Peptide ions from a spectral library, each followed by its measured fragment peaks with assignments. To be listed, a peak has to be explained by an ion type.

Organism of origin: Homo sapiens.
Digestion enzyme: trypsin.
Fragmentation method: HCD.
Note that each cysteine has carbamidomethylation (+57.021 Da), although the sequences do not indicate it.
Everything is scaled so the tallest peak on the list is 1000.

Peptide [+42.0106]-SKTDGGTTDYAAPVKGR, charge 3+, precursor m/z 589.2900
136.075,1000 <Imm-Y>; 175.118,177 <y1+>; 232.139,75 <y2+>; 386.681,53 <b8-H2O++>; 444.195,125 <b9-H2O++>; 453.201,161 <b9++>
474.229,74 <b4+>; 525.728,40 <b10-H2O++>; 539.296,58 <y10++>; 570.253,40 <b11++>; 671.310,46 <b7-H2O+>; 689.316,120 <b7+>
790.370,52 <b8+>; 905.391,836 <b9+>; 1068.452,125 <b10+>; 1111.500,44 <a11+>; 1139.496,123 <b11+>; 1182.532,61 <a12+>
1210.521,83 <b12+>
Assignment confidence: 0.85

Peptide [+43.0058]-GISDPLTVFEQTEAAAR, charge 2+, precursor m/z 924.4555
120.081,117 <Imm-F>; 143.081,77 <internal-AA>; 175.118,231 <y1+>; 183.148,220 <internal-PL-CO>; 186.123,86 <a2+>; 201.122,107 <internal-IS>
211.144,134 <internal-PL>; 213.086,58 <internal-DP>; 214.118,397 <b2+>; 230.113,197 <internal-QT>; 246.155,76 <y2+>; 283.139,80 <b3-H2O+>
294.180,388 <internal-PLT-H2O>; 301.149,66 <b3+>; 312.190,197 <internal-PLT>; 317.191,77 <y3+>; 388.229,95 <y4+>; 398.165,122 <b4-H2O+>
416.176,90 <b4+>; 513.225,149 <b5+>; 517.275,72 <y5+>; 618.317,138 <y6+>; 707.866,59 <y13-H2O++>; 708.366,71 <y13-H2O++ isotope>
709.344,120 <b7-H2O+>; 716.868,105 <y13++>; 746.375,185 <y7+>; 808.416,80 <b8-H2O+>; 875.418,267 <y8+>; 1022.486,1000 <y9+>
1121.550,403 <y10+>; 1222.599,447 <y11+>; 1335.683,114 <y12+>; 1432.738,532 <y13+>
Assignment confidence: 0.99

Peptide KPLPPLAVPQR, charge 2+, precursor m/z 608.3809
143.117,44 <internal-AV-CO>; 157.133,94 <internal-LA-CO>; 171.111,29 <internal-AV>; 175.119,184 <y1+>; 183.148,158 <internal-PL-CO>; 185.128,99 <internal-LA>
211.144,85 <internal-PL>; 226.154,162 <b2+>; 321.226,613 <b3-H2O+>; 339.237,205 <b3+>; 390.735,40 <y7++>; 400.230,83 <y3+>
439.266,573 <y8++>; 495.809,43 <y9++>; 683.419,84 <y6+>; 780.470,365 <y7+>; 877.525,1000 <y8+>; 990.601,228 <y9+>
1087.672,134 <y10+>
Assignment confidence: 0.99

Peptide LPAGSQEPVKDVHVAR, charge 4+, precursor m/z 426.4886
110.073,355 <Imm-H>; 141.103,280 <internal-PA-CO>; 169.098,212 <internal-PA>; 175.121,322 <y1+>; 183.150,209 <a2+>; 211.146,143 <b2+>
216.100,134 <internal-SQ>; 226.120,121 <internal-PAG>; 237.136,176 <internal-VH>; 241.647,494 <y4++>; 246.159,172 <y2+>; 291.182,1000 <y5++>
340.873,218 <y9+++>; 345.227,564 <y3+>; 398.219,917 <y15++++>; 398.470,962 <y15++++ isotope>; 412.744,219 <y7++>; 441.214,115 <internal-PAGSQ>
474.594,156 <y13+++>; 482.291,339 <y4+>; 498.273,373 <y14+++>; 510.806,907 <y9++>; 530.620,535 <y15+++>; 566.316,303 <y10-H2O++>
570.259,185 <internal-PAGSQE>; 575.327,134 <y10++>; 581.358,228 <y5+>; 682.874,119 <y12++>; 696.381,378 <y6+>; 711.384,513 <y13++>
746.905,359 <y14++>; 824.489,306 <y7+>; 1020.594,167 <y9+>
Assignment confidence: 0.99